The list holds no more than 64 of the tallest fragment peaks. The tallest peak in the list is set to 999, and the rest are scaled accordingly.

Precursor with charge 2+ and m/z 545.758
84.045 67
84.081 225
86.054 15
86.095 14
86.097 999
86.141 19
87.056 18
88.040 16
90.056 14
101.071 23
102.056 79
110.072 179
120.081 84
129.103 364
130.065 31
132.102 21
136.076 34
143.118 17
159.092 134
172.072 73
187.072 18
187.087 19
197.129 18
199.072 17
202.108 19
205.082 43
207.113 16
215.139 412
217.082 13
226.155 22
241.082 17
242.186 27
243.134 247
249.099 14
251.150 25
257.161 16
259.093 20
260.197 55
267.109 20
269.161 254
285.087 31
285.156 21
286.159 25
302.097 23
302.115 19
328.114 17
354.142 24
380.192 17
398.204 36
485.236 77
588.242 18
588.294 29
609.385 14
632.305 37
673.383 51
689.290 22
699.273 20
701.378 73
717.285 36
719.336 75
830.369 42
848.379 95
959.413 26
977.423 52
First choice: IEESFSEHL (99%)
Modified residues: none
Formula: C48H71N11O18
Share of listed intensity explained: 64%
Bond coverage: 8 of 8
From protein: SWI/SNF-related matrix-associated actin-dependent regulator of chromatin subfamily A member 4 (SMARCA4, P51532)
Residues: 1055-1063
Species: Homo sapiens
Measured neutral mass: 1089.501 Da
Stretches of unproven order: none
Assignments: [(86.097, "immonium L/I"), (215.139, "a2"), (269.161, "y2"), (243.134, "b2"), (110.072, "immonium H"), (848.379, "y7"), (120.081, "immonium F"), (102.056, "immonium E"), (485.236, "y4"), (719.336, "y6"), (84.045, "immonium E-H2O"), (977.423, "y8"), (830.369, "y7-H2O"), (632.305, "y5"), (398.204, "y3"), (959.413, "b8"), (251.150, "y2-H2O"), (354.142, "internal-SEH"), (132.102, "y1"), (259.093, "internal-EE"), (267.109, "internal-EH"), (199.072, "internal-ES-H2O"), (241.082, "internal-EE-H2O"), (380.192, "y3-H2O"), (249.099, "internal-EH-H2O"), (217.082, "internal-ES")]

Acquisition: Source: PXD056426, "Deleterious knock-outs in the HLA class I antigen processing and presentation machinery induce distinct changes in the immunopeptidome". Organism: Homo sapiens. Sample conditions: strain: HAP1; material: cultured cells; extract: HLA class I immunopeptides (W6/32 immunoprecipitation). The peptides under study were measured in the absence of a protease digestion step. Tandem mass spectra were obtained on Q Exactive HF by means of HCD fragmentation.